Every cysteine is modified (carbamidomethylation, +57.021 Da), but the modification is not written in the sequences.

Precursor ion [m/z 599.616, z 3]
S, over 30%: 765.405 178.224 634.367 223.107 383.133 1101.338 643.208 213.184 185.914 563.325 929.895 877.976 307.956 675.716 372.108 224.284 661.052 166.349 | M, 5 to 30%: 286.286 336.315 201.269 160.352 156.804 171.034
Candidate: SYYADFEGVMAFLQR [low]
Neutral mass: 1795.826 Da
Annotated peaks: 765.405 = y6; 634.367 = y5; 223.107 = a2; 563.325 = y4

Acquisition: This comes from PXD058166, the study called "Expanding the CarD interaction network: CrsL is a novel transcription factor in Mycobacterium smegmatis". In terms of species, the sample is from Mycolicibacterium smegmatis. Sample conditions: material: cells; genotype: CarD-FLAG; treatment: anhydrotetracycline induction; dose: 1 ng/mL anhydrotetracycline; time: exponential phase (6 h); medium: Middlebrook 7H9 with 0.2% glycerol and 0.05% Tween 80; extract: anti-FLAG immunoprecipitation eluate. Enzymatic digestion was performed using trypsin. Run on Orbitrap Fusion Lumos, fragmented with HCD.